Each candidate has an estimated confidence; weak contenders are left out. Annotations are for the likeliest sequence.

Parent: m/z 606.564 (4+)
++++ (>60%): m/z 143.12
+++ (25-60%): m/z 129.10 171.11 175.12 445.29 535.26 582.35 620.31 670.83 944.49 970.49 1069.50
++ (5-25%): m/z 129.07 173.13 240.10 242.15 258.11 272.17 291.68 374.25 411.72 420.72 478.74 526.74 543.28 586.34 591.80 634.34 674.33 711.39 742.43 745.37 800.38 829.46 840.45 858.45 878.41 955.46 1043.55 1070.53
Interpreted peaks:
175.12  y1 +R
374.25  y3 +AK
445.29  y4 +A
582.35  y5 +H
291.68  y5^2
711.39  y6 +E
840.45  y7 +E
420.72  y7^2
955.46  y8 +D
1069.50  y9 +N
535.26  y9^2
591.80  y10^2 +I
620.31  y11^2 +G
670.83  y12^2 +T
171.11  b2 +GL
970.49  b9
411.72  y7-H2O^2
526.74  y9-NH3^2
143.12  a2
240.10  EQ-H2O internal
242.15  QL internal
258.11  EQ internal
Top hit: GLEQLKADDLTGINDEEHAAKR, probability 99%
PTMs: none | Elemental formula: C101H167N31O38 | Share of listed intensity explained: 70% | Backbone bonds with an ion: 13 of 21 | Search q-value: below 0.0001 | Neutral mass: 2422.227 Da | Residues the ladder does not order: G1-L2, E3-D9, A20-K21

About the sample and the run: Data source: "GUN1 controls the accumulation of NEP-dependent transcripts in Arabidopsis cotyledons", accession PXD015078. Biological source: Arabidopsis thaliana. Sample details: strain: Col-0; genotype: wild type; material: seedlings (cotyledons); treatment: lincomycin; time: 6 days after sowing; extract: soluble protein fraction. The protease used was trypsin. Instrument used: Q Exactive.